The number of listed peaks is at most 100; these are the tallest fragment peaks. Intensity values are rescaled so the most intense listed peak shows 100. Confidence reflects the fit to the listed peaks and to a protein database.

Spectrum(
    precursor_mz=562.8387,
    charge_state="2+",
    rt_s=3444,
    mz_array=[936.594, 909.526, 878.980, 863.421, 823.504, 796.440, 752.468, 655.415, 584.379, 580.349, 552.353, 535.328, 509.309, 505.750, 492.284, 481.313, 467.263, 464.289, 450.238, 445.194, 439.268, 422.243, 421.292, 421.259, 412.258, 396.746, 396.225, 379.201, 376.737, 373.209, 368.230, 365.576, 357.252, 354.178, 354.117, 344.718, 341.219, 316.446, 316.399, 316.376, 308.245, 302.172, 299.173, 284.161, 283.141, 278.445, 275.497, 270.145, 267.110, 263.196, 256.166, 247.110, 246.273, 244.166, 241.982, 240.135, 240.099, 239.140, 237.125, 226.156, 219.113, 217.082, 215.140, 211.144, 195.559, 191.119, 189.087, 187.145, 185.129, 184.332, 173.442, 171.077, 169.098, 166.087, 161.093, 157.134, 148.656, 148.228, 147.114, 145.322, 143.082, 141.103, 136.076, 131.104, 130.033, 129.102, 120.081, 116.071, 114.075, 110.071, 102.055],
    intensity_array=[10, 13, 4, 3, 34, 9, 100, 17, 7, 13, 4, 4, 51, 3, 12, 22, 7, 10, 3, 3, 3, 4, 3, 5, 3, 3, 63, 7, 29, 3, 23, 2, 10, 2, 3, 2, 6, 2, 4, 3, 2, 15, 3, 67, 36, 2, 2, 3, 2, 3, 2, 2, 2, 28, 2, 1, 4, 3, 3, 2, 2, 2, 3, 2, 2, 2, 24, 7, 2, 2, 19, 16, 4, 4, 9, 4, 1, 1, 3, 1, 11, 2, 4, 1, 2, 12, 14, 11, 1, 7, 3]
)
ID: STLAPANLLPK
Estimated probability: 99%
Modifications: none | Chemical formula: C51H89N13O15 | Calculated monoisotopic mass: 1123.6601 Da | Precursor mass error: +2.4 ppm | Matched intensity: 66% | From protein: Zinc finger protein 592 (ZNF592, Q92610) | Location: 491-501 | Protein's organism: Homo sapiens | Stretches of unproven order: S1-T2, N7-L8
Annotated peaks: y1-H2O = 129.10 | internal AP-CO = 141.10 | y1 = 147.11 | internal LA-CO = 157.13 | a2 = 161.09 | internal AP = 169.10 | b2-H2O = 171.08 | internal LA = 185.13 | internal TL-CO = 187.15 | b2 = 189.09 | internal LP = 211.14 | internal TL = 215.14 | y2-H2O = 226.16 | internal APA = 240.14 | y2 = 244.17 | internal PAN = 283.14 | b3-H2O = 284.16 | internal ANL = 299.17 | b3 = 302.17 | internal NLL = 341.22 | internal APAN = 354.18 | y3 = 357.25 | b4 = 373.21 | y7(2+) = 376.74 | internal PANL = 396.23 | y8(2+) = 412.26 | internal PANLL = 509.31 | y5 = 584.38 | y6 = 655.42 | y7 = 752.47 | y8 = 823.50 | y9 = 936.59

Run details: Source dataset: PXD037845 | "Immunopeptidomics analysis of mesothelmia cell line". Sample from Homo sapiens. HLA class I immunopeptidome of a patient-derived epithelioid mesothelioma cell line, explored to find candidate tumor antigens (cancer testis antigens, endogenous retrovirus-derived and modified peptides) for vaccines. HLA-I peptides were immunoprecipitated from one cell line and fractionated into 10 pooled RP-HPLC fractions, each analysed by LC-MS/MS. Take into account that no protease digestion was applied to these peptides. Which instrument? Orbitrap Fusion.